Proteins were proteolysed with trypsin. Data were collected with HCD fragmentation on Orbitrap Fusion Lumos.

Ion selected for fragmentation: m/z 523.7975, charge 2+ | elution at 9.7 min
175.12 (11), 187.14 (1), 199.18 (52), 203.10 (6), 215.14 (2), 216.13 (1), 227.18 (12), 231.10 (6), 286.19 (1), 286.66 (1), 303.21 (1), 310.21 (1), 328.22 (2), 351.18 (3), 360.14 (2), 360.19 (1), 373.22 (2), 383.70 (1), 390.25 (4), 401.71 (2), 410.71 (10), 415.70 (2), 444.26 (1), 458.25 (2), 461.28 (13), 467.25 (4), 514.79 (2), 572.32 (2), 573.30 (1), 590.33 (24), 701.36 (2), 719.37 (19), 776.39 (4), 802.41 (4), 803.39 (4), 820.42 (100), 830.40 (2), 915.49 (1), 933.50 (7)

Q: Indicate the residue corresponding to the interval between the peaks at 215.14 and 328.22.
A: The match is leucine or isoleucine (L/I): gap 113.08, residue mass 113.08.

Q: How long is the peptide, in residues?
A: Its length is 8 residues.

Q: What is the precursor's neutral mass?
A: 1045.580 Da, found by subtracting 1.00728 from the m/z and multiplying the difference by 2.

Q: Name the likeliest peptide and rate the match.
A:
1) LTLEMQRR	90%

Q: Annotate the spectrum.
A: y1 = 175.12, y4 = 590.33, y5 = 719.37, y5^2 = 360.19, y7 = 933.50, y7^2 = 467.25, b2 = 215.14, b3 = 328.22, y4-18 = 572.32, y4-17 = 573.30, y5-18 = 701.36, y5-18^2 = 351.18, y7-18 = 915.49, y7-18^2 = 458.25, b3-18 = 310.21, a2 = 187.14, precursor-18^2 = 514.79

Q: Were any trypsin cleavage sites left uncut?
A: Cleavage was missed after R7, for a total of 1.